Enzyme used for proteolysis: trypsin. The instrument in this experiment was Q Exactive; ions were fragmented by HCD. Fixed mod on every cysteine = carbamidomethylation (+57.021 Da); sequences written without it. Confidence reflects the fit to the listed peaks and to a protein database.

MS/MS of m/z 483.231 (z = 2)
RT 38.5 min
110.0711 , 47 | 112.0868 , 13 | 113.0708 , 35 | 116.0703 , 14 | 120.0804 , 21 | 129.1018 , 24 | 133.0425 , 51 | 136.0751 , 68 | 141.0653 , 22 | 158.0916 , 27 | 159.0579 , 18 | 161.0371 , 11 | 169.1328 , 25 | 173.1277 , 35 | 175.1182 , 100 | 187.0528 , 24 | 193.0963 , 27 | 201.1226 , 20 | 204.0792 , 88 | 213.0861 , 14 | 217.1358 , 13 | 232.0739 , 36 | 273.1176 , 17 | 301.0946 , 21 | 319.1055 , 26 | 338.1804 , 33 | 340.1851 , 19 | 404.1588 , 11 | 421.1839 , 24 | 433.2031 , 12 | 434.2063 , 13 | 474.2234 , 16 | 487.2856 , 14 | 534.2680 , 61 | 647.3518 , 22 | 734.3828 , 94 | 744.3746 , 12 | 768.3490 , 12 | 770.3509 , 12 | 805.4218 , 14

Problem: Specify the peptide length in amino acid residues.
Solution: 8 residues long.

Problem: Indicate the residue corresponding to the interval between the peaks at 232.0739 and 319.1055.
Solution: The gap comes to 87.0316. The residue that fits is serine (S), residue mass 87.0320.

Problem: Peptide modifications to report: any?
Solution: No modification to report.

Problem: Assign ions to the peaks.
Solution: {"175.12": "y1 +R", "421.18": "y3 +MD", "534.27": "y4 +I", "647.35": "y5 +I", "734.38": "y6 +S", "805.42": "y7 +A", "232.07": "b2 +CA", "319.11": "b3 +S", "158.09": "y1-17", "273.12": "y2-17", "404.16": "y3-17", "301.09": "b3-18", "133.04": "a1", "204.08": "a2", "474.22": "p-18^2", "173.13": "internal SI-28", "201.12": "internal SI", "112.09": "immonium R-17"}

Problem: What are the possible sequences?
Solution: CASIIMDR
Assignment confidence: high, 99%

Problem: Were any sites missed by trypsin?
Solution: Count: 0.

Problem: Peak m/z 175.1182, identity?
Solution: The signal at m/z 175.1182 corresponds to y1, namely the last residue (R), charge 1+.

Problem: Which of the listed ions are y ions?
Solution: y1, y3, y4, y5, y6 and y7.